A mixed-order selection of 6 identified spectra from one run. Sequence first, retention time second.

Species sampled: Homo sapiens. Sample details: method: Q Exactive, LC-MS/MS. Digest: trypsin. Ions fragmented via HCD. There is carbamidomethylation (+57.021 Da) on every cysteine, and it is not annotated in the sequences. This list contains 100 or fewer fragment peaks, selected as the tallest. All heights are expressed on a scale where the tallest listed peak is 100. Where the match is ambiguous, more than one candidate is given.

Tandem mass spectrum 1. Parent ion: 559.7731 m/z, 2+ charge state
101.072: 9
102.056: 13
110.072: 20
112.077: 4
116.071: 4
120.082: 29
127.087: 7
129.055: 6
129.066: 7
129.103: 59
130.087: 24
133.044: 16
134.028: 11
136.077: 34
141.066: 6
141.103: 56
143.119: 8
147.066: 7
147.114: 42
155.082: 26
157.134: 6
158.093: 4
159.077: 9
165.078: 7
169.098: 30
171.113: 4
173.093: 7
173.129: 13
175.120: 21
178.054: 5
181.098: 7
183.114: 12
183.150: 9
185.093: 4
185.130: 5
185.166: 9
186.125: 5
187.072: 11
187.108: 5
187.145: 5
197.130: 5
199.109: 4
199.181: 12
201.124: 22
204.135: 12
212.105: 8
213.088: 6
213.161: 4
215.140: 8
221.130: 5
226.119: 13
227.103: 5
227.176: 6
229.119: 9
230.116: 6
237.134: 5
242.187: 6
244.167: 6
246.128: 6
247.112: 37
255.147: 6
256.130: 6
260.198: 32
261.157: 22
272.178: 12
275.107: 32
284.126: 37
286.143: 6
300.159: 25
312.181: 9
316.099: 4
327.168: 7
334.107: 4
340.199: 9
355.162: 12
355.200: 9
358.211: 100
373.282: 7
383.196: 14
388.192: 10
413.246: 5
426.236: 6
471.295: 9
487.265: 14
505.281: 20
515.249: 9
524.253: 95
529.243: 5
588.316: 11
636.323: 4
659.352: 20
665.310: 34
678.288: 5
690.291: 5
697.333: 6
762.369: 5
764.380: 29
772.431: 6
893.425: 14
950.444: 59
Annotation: 147.114 (y1 +K); 204.135 (y2 +G); 261.157 (y3 +G); 358.211 (y4 +P); 505.281 (y5 +F); 665.310 (y6 +C); 764.380 (y7 +V); 893.425 (y8 +E); 950.444 (y9 +G); 524.253 (y10(2+) +P); 169.098 (b2 +AP); 226.119 (b3 +G); 355.162 (b4 +E); 129.103 (y1-H2O); 130.087 (y1-NH3); 186.125 (y2-H2O); 187.108 (y2-NH3); 340.199 (y4-H2O); 515.249 (y10-H2O(2+)); 141.103 (a2); 327.168 (a4); 127.087 (PG-CO internal); 155.082 (PG internal); 159.077 (GE-CO internal); 187.072 (GE internal); 201.124 (EV-CO internal); 212.105 (PGG internal); 229.119 (EV internal); 284.126 (PGE internal); 286.143 (GEV internal); 383.196 (PGEV internal); 690.291 (PGEVCF internal); 102.056 (E immonium); 120.082 (F immonium); 133.044 (C(cam) immonium)
Best hit: APGEVCFPGGK
Chance of being right: 99%
Recorded at 61.2 min

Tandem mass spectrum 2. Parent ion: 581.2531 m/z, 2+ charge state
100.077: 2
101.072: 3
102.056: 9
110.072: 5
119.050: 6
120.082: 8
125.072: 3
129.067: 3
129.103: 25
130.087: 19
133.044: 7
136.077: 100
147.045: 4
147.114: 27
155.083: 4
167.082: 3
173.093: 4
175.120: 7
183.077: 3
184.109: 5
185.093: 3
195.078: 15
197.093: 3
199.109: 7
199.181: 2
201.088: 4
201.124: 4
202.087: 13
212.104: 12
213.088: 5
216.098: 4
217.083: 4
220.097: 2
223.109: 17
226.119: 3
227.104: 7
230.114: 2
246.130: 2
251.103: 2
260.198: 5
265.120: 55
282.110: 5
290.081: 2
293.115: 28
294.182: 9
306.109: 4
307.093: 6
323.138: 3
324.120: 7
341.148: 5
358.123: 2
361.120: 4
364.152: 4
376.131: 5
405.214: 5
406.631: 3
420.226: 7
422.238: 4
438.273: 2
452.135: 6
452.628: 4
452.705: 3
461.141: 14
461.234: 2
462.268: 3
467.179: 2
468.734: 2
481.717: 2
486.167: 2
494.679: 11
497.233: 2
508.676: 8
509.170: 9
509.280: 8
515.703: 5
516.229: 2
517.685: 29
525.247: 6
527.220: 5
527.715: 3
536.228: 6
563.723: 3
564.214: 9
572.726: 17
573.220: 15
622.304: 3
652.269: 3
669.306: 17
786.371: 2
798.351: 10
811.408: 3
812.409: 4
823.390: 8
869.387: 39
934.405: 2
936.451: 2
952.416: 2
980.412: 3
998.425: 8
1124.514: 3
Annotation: 147.114 (y1 +K); 294.182 (y2 +F); 422.238 (y3 +Q); 509.280 (y4 +S); 669.306 (y5 +C); 798.351 (y6 +E); 869.387 (y7 +A); 998.425 (y8 +Q[+0.9840]); 293.115 (b2 +YQ[+0.9840]); 364.152 (b3 +A); 129.103 (y1-H2O); 130.087 (y1-NH3); 405.214 (y3-NH3); 980.412 (y8-H2O); 265.120 (a2); 173.093 (Q[+0.9840]A-CO internal); 201.088 (Q[+0.9840]A internal); 216.098 (SQ internal); 290.081 (EC internal); 361.120 (AEC internal); 376.131 (CSQ internal); 101.072 (Q immonium); 102.056 (E immonium); 120.082 (F immonium); 133.044 (C(cam) immonium); 136.077 (Y immonium)
Best hit: YQ[+0.9840]AECSQFK
Chance of being right: 99%
Recorded at 34.4 min

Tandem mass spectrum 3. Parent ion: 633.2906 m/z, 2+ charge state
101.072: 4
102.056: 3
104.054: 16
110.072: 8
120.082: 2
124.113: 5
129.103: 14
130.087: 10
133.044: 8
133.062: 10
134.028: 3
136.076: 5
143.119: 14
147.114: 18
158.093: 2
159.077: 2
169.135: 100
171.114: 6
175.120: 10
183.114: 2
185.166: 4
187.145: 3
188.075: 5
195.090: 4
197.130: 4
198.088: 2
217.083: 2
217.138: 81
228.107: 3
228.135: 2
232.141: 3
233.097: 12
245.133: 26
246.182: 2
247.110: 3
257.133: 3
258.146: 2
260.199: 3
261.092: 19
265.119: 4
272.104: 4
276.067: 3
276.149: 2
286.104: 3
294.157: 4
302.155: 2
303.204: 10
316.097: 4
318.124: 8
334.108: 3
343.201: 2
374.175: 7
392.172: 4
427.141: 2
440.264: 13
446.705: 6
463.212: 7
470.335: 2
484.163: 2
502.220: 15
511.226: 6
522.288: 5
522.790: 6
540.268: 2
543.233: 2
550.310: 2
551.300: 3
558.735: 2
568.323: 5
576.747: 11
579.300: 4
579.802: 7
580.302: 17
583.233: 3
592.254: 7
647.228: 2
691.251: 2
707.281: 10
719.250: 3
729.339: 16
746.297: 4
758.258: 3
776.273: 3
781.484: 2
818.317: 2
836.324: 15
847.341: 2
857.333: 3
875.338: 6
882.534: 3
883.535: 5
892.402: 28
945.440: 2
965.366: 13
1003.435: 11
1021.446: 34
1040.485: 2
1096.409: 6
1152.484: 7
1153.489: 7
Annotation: 147.114 (y1 +K); 246.182 (y2 +V); 303.204 (y3 +G); 440.264 (y4 +H); 729.339 (y6 +CQ[+0.9840]); 892.402 (y7 +Y); 446.705 (y7(2+)); 1021.446 (y8 +E); 511.226 (y8(2+)); 1152.484 (y9 +M); 576.747 (y9(2+)); 245.133 (b2 +LM); 374.175 (b3 +E); 129.103 (y1-H2O); 130.087 (y1-NH3); 1003.435 (y8-H2O); 502.220 (y8-H2O(2+)); 217.138 (a2); 195.090 (HG internal); 233.097 (ME-CO internal); 261.092 (ME internal); 294.157 (HGV internal); 427.141 (CQ[+0.9840]H internal); 484.163 (CQ[+0.9840]HG internal); 102.056 (E immonium); 104.054 (M immonium); 110.072 (H immonium); 133.044 (C(cam) immonium); 136.076 (Y immonium); 1153.489 (y9 M+1)
Best hit: LMEYCQ[+0.9840]HGVK
Chance of being right: 99%
Recorded at 40.8 min

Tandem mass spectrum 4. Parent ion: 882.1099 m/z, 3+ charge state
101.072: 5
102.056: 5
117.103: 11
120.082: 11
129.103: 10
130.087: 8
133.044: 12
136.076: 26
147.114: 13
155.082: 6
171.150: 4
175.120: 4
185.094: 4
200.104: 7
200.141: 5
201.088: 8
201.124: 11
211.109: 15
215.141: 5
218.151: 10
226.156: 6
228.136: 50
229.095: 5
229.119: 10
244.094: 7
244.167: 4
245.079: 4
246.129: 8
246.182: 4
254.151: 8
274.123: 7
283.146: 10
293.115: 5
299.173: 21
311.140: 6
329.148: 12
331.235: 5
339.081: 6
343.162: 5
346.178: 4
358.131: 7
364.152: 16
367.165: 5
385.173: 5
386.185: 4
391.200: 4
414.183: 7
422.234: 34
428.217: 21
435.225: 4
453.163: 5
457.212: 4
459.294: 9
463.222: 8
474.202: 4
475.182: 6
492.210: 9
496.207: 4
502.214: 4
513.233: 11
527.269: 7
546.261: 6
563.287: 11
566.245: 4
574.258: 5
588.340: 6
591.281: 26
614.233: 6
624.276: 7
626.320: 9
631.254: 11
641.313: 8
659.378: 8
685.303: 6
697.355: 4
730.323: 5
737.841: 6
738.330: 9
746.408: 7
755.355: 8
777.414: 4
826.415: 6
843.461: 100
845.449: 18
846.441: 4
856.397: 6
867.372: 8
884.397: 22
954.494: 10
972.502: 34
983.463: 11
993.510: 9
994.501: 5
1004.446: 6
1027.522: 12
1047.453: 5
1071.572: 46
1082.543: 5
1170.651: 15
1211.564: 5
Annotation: 147.114 (y1 +K); 218.151 (y2 +A); 331.235 (y3 +I); 459.294 (y4 +Q); 588.340 (y5 +E); 659.378 (y6 +A); 746.408 (y7 +S); 843.461 (y8 +P); 422.234 (y8(2+)); 972.502 (y9 +E); 1071.572 (y10 +V); 1170.651 (y11 +V); 1027.522 (y19(2+)); 228.136 (b2 +VQ); 299.173 (b3 +A); 428.217 (b4 +Q[+0.9840]); 591.281 (b5 +Y); 1004.446 (b9); 129.103 (y1-H2O); 130.087 (y1-NH3); 201.124 (y2-NH3); 954.494 (y9-H2O); 211.109 (b2-NH3); 574.258 (b5-NH3); 826.415 (b8-H2O); 200.141 (a2); 563.287 (a5); 155.082 (PG internal); 185.094 (PS internal); 200.104 (QA internal); 201.088 (AQ[+0.9840] internal); 229.095 (NN internal); 229.119 (EV internal); 244.094 (NE internal); 246.129 (CI-CO internal); 254.151 (PGV internal); 274.123 (CI internal); 293.115 (Q[+0.9840]Y internal); 329.148 (QAQ[+0.9840] internal); 343.162 (NEV internal); 364.152 (AQ[+0.9840]Y internal); 385.173 (EPSA internal); 414.183 (PGVC internal); 492.210 (QAQ[+0.9840]Y internal); 502.214 (CINN internal); 513.233 (PSAEQ internal); 527.269 (PGVCI internal); 626.320 (PSAEQI internal); 641.313 (PGVCIN internal); 101.072 (Q immonium); 102.056 (E immonium); 133.044 (C(cam) immonium); 136.076 (Y immonium)
Best hit: VQAQ[+0.9840]YPGVCINNEVVEPSAEQIAK
Chance of being right: 99%
Recorded at 138.0 min

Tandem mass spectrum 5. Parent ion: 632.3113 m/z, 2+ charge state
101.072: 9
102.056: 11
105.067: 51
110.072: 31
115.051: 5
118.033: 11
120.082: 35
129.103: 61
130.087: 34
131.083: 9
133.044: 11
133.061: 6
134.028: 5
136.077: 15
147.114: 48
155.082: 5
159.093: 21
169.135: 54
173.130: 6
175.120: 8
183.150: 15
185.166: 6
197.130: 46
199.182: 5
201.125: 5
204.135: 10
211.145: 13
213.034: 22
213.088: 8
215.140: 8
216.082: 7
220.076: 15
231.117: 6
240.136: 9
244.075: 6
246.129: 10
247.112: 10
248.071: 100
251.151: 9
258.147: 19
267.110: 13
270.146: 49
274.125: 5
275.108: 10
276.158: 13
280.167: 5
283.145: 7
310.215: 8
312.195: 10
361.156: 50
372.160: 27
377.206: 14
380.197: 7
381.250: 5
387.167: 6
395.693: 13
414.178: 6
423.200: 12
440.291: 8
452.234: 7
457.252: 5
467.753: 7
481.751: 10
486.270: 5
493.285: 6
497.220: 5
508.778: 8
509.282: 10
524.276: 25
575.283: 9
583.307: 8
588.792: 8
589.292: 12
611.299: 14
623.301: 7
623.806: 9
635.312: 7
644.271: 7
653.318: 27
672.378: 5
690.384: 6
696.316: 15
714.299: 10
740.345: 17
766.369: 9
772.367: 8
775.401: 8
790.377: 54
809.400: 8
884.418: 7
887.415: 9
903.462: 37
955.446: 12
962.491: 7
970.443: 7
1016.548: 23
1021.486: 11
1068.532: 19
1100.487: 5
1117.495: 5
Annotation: 147.114 (y1 +K); 276.158 (y2 +E); 377.206 (y3 +T); 524.276 (y4 +F); 653.318 (y5 +Q[+0.9840]); 790.377 (y6 +H); 395.693 (y6(2+)); 903.462 (y7 +L); 452.234 (y7(2+)); 1016.548 (y8 +L); 508.778 (y8(2+)); 588.792 (y9(2+) +C); 248.071 (b2 +SC); 361.156 (b3 +L); 611.299 (b5 +LH); 740.345 (b6 +Q[+0.9840]); 887.415 (b7 +F); 129.103 (y1-H2O); 130.087 (y1-NH3); 258.147 (y2-H2O); 635.312 (y5-H2O); 772.367 (y6-H2O); 970.443 (b8-H2O); 1100.487 (b9-NH3); 220.076 (a2); 583.307 (a5); 623.301 (precursor-H2O(2+)); 246.129 (CL-CO internal); 251.151 (LH internal); 267.110 (HQ[+0.9840] internal); 274.125 (CL internal); 380.197 (LHQ[+0.9840] internal); 414.178 (HQ[+0.9840]F internal); 102.056 (E immonium); 110.072 (H immonium); 120.082 (F immonium); 133.044 (C(cam) immonium); 509.282 (y8(2+) M+1); 623.806 (precursor-H2O(2+) M+1)
Best hit: SCLLHQ[+0.9840]FTEK
Chance of being right: 99%
Recorded at 72.0 min

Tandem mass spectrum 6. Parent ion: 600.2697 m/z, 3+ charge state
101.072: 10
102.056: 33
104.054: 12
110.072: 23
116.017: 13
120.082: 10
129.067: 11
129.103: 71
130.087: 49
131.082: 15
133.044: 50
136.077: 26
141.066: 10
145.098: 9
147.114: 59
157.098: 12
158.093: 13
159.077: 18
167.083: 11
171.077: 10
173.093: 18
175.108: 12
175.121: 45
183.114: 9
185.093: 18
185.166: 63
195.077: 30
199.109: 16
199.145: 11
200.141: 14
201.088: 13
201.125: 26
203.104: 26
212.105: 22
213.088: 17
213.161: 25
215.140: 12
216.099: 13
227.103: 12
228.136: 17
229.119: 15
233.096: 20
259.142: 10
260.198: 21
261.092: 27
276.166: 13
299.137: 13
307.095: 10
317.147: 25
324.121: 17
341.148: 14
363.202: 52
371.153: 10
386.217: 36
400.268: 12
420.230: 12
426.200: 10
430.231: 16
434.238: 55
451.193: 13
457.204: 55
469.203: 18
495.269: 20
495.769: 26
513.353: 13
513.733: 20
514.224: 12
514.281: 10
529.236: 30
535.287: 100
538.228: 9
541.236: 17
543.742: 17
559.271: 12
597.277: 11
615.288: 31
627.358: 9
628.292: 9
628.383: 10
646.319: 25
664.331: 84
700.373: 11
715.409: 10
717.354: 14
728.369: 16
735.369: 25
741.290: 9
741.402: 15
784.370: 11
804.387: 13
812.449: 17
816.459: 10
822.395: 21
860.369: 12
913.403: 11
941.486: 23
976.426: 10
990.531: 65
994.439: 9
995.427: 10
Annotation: 175.121 (y1 +R); 276.166 (y2 +T); 363.202 (y3 +S); 434.238 (y4 +A); 535.287 (y5 +T); 664.331 (y6 +E); 735.369 (y7 +A); 822.395 (y8 +S); 994.439 (y10 +GD); 203.104 (b2 +TT); 317.147 (b3 +N); 430.231 (b4 +L); 158.093 (y1-NH3); 259.142 (y2-NH3); 646.319 (y6-H2O); 717.354 (y7-H2O); 804.387 (y8-H2O); 976.426 (y10-H2O); 185.093 (b2-H2O); 299.137 (b3-H2O); 628.292 (b6-NH3); 175.108 (a2); 102.056 (E immonium); 133.044 (C(cam) immonium)
Best hit: TTNLNTCGDSAETASTR
Chance of being right: 99%
Recorded at 35.5 min